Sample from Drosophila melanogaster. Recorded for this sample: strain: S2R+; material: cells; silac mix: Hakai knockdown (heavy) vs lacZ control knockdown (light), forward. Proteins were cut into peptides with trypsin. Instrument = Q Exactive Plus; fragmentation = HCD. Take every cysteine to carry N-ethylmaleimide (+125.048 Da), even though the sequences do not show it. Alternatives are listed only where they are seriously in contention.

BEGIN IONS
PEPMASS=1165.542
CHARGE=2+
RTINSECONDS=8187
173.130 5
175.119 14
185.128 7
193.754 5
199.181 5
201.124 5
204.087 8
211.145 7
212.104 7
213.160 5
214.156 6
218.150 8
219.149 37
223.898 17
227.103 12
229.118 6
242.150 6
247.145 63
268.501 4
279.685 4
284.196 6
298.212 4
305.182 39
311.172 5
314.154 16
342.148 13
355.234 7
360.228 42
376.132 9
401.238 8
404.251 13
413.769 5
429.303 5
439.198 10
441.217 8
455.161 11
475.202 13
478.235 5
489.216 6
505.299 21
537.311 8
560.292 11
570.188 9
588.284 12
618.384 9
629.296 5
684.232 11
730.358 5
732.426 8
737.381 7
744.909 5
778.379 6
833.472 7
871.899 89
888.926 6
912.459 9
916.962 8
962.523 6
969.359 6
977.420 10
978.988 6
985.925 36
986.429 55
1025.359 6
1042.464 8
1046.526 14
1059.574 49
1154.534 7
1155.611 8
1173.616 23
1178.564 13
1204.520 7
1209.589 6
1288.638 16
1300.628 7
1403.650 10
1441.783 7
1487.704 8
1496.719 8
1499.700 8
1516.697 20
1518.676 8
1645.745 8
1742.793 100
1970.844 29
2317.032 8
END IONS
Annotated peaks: y2-NH3 at 201.124, internal NP at 212.104, internal VL at 213.160, y2 at 218.150, a2 at 219.149, internal PE at 227.103, b2 at 247.145, y3 at 305.182, internal LC-CO at 314.154, internal LC at 342.148, b3 at 360.228, internal LTVS at 401.238, y4 at 404.251, internal VLC at 441.217, internal CPE at 455.161, y5 at 505.299, a4 at 560.292, internal PECD at 570.188, b4 at 588.284, y6 at 618.384, internal PECDN at 684.232, y7 at 732.426, y8 at 833.472, y15²⁺ at 871.899, y9 at 962.523, y16-NH3²⁺ at 977.420, y16²⁺ at 985.925, y16²⁺ M+1 at 986.429, y17²⁺ at 1042.464, y10 at 1059.574, y11-H2O at 1155.611, y11 at 1173.616, y12 at 1288.638, y13 at 1516.697, y14 at 1645.745, y15 at 1742.793, y16 at 1970.844
Peptide call: FVLCPECDNPETNLTVSAK, 99%
Calculated monoisotopic mass: 2329.0606 Da | Share of listed intensity explained: 70% | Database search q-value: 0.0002 | Organism: Drosophila melanogaster | Precursor neutral mass: 2329.069 Da | Stretches of unproven order: F1-V2, A18-K19